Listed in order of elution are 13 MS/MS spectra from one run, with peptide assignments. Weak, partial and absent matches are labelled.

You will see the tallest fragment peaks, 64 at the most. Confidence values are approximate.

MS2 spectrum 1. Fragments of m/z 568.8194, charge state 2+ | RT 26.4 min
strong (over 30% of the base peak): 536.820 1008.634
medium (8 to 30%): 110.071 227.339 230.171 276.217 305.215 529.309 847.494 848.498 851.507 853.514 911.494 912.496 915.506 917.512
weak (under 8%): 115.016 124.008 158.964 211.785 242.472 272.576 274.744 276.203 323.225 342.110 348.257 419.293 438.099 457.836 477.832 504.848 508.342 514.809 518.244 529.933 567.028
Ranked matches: not identified

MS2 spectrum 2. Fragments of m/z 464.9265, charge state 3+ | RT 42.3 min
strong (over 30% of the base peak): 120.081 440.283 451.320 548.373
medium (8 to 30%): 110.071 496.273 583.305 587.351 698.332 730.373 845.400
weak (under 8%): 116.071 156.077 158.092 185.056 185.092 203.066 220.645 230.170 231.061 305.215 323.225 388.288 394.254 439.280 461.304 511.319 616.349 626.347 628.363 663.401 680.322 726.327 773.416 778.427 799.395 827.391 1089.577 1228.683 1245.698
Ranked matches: none found

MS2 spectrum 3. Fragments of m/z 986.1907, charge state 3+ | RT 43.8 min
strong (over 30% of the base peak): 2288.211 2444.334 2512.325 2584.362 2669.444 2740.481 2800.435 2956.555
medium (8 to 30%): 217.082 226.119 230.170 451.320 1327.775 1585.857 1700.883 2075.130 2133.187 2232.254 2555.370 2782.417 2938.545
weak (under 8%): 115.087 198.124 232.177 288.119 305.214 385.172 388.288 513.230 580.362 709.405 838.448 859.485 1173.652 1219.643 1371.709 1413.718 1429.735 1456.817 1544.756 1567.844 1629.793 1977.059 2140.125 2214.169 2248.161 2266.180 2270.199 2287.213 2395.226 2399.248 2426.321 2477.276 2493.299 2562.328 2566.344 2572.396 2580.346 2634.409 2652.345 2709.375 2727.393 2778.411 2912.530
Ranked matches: unassigned

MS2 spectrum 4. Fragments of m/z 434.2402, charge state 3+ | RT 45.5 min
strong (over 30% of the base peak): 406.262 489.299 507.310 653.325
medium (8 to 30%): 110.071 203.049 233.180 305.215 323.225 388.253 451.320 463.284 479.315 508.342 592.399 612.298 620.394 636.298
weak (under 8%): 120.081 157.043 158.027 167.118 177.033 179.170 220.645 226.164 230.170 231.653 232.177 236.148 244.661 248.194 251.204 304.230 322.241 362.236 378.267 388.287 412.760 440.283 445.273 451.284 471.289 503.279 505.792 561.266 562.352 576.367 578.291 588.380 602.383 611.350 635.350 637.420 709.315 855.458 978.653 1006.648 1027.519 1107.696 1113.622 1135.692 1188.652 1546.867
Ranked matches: none found

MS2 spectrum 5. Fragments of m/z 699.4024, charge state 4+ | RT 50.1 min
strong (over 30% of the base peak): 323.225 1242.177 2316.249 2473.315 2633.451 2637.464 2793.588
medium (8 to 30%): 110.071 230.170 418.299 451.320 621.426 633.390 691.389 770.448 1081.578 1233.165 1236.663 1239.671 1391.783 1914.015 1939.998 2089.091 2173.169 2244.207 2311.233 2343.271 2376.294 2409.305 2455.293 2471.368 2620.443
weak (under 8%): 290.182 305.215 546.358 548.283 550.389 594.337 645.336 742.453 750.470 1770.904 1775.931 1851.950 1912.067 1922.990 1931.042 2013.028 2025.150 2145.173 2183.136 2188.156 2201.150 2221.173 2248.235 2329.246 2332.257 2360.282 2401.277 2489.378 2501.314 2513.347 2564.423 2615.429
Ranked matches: no reliable match

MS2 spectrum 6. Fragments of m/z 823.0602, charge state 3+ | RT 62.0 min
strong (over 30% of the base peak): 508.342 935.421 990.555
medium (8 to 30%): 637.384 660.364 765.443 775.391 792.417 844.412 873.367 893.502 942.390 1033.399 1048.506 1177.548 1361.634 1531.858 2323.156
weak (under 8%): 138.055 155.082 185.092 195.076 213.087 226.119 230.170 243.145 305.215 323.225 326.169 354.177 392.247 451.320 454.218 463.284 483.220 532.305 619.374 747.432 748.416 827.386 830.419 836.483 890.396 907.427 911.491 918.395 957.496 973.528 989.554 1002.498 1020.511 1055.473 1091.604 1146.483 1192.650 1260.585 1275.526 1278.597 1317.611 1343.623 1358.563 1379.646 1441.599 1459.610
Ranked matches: unknown

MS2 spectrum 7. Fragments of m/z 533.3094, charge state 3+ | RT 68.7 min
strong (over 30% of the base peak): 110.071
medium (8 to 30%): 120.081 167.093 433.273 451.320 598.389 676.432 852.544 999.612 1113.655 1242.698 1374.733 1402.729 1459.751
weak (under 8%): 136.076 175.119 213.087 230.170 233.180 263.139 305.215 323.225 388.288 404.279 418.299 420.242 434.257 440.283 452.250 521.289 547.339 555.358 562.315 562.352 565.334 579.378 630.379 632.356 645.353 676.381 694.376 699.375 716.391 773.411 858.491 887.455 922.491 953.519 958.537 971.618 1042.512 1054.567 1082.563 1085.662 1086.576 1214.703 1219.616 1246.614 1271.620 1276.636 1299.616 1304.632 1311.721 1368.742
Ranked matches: not identified

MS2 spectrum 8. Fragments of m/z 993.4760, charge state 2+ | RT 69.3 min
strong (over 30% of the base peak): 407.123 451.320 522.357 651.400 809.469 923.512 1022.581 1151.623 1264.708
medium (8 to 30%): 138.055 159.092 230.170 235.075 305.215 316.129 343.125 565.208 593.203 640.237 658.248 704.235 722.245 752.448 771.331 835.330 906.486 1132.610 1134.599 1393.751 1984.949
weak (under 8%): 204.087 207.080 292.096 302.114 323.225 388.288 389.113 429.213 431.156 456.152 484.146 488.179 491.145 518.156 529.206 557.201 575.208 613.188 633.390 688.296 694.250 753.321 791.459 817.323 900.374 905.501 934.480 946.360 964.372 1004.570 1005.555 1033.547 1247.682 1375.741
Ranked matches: no confident match

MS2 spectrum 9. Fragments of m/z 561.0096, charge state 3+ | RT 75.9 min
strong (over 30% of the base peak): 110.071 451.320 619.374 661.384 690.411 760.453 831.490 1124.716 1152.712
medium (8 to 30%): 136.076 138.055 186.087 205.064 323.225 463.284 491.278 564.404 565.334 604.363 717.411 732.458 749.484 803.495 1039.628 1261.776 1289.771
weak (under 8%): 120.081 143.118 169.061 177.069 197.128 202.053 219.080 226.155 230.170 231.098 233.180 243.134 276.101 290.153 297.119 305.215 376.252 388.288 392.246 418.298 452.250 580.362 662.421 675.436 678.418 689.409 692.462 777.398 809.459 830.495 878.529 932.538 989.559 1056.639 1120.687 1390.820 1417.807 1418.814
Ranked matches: unassigned

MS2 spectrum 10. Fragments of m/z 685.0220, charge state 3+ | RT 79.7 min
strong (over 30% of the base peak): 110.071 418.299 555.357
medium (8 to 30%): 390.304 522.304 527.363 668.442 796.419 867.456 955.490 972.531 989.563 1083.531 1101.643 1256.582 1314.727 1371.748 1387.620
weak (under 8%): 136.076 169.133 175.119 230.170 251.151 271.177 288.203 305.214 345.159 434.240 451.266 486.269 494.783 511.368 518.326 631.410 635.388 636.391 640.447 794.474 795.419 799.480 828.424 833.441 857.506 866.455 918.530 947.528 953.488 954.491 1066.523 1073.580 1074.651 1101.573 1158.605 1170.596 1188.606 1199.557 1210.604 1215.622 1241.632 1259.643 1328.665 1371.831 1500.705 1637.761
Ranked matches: none found

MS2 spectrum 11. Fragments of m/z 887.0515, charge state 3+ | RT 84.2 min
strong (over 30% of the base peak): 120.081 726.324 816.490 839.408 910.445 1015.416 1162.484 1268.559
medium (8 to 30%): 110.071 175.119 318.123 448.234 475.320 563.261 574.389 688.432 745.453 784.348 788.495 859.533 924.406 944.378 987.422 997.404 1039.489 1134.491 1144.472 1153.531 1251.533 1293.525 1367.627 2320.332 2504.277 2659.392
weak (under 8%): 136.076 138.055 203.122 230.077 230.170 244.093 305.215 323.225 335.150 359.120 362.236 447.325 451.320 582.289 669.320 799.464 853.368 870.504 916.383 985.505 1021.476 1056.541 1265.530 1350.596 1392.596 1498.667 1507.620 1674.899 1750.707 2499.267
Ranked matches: unidentified

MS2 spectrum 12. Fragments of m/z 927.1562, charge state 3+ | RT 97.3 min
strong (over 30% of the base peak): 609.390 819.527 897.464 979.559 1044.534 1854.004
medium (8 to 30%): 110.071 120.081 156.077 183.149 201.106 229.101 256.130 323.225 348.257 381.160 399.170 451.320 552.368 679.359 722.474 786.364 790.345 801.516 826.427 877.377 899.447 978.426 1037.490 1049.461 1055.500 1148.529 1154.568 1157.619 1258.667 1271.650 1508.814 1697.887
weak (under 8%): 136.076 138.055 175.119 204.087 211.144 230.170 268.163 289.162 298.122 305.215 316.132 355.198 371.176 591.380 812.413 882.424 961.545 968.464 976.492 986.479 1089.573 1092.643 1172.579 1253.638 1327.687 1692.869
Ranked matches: unidentified

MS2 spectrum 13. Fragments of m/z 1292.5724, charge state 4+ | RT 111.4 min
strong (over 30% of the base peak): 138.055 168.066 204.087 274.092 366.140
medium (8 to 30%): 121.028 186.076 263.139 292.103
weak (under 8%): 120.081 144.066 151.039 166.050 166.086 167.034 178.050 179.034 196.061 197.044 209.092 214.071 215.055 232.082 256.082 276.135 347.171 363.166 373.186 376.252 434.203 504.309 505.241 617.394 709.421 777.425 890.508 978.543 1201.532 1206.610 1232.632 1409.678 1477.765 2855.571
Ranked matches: no confident match

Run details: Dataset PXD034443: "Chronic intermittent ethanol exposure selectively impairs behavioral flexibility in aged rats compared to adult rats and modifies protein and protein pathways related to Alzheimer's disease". The biological material was derived from Rattus norvegicus. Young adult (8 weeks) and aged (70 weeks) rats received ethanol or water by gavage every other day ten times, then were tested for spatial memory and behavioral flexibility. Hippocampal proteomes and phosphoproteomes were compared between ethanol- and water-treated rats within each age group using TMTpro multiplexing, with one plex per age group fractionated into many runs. Conditions of this sample: material: hippocampus; time: young adult (8 weeks old at start); tmt mix: ethanol gavage and water gavage rats; fraction: 5. Cleavage enzyme: trypsin. These spectra were measured on Q Exactive HF.